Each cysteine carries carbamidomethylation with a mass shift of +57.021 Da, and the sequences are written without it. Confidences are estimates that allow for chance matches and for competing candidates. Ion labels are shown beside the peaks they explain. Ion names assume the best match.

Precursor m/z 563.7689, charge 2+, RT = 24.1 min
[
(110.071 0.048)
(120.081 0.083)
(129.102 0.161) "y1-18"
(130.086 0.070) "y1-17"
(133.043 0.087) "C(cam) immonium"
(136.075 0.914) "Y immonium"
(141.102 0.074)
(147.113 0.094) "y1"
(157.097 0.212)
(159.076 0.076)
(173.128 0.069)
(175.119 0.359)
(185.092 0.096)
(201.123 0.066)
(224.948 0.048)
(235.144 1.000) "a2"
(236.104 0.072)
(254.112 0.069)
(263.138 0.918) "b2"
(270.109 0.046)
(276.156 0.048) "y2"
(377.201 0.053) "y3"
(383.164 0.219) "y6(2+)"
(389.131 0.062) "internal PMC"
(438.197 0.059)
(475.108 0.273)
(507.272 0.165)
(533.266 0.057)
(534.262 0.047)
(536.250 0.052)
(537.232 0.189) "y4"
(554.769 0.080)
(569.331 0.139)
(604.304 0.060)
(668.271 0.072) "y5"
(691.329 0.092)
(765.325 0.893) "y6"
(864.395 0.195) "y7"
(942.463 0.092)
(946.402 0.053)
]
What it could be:
- VYVPMCTEK (0.99)
Modified residues: only the fixed ones
Elemental formula: C49H79N11O15S2
Monoisotopic mass: 1125.5199 Da
Source protein: Frizzled-4 (FZD4, Q9ULV1)
Protein positions: 101-109

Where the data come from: The sample is from Homo sapiens. Sample conditions: material: urine; clinical group: healthy; extract: protein fraction (ultrafiltration retentate, digested); fraction: fraction 3-5; method: LC-MS/MS, Q Exactive. The technique used to fragment the peptides was HCD.